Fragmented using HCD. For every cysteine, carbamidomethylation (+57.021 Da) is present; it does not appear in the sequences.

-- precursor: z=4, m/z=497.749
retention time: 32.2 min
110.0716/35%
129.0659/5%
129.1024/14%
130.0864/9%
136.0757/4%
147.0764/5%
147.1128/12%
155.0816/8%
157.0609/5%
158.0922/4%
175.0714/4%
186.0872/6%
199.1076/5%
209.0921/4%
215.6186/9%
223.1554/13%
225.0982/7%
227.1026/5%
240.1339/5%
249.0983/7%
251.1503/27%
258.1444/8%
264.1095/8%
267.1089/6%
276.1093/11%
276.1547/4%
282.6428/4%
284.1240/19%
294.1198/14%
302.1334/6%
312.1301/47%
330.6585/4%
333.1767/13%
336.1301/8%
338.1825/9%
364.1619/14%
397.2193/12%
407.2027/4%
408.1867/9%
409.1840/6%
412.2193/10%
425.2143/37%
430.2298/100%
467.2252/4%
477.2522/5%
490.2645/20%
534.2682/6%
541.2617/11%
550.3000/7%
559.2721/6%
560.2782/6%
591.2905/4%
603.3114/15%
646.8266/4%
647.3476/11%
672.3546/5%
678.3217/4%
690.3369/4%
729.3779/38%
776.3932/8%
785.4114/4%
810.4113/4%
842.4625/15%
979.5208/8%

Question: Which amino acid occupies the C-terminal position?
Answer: Lysine, i.e. K.

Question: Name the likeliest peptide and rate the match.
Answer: SSHLPSSSPEHLGLEPGEK (almost certain, 99%)

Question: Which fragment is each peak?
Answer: immonium H (110.0716), y1-H2O (129.1024), y1-NH3 (130.0864), a2 (147.0764), y1 (147.1128), int(PG) (155.0816), b2-H2O (157.0609), b2 (175.0714), int(PE-CO) (199.1076), int(PE-H2O) (209.0921), y4++ (215.6186), int(HL-CO) (223.1554), int(SH) (225.0982), int(PE) (227.1026), int(EH-H2O) (249.0983), int(HL) (251.1503), y2-H2O (258.1444), int(EH) (267.1089), y2 (276.1547), int(EPG) (284.1240), b3-H2O (294.1198), b3 (312.1301), y3 (333.1767), int(SHL) (338.1825), int(PEH) (364.1619), a4 (397.2193), b4-H2O (407.2027), y4-H2O (412.2193), b4 (425.2143), y4 (430.2298), y9++ (490.2645), int(PEHLG) (534.2682), y5-H2O (541.2617), y5 (559.2721), b6-H2O (591.2905), y11++ (603.3114), y12++ (646.8266), int(PEHLGL) (647.3476), y6 (672.3546), b7-H2O (678.3217), y13++ (690.3369), y7 (729.3779), y8 (842.4625), y9 (979.5208)

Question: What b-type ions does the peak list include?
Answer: b2, b3 and b4.

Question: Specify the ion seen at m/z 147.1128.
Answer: m/z 147.1128 is identified as y1, representing the last residue (K), charge 1+.

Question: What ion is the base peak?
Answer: The signal at m/z 430.2298 corresponds to y4, namely the last 4 residues (PGEK), charge 1+.

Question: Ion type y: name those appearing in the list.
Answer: y1, y2, y3, y4, y5, y6, y7, y8, y9, y11, y12 and y13.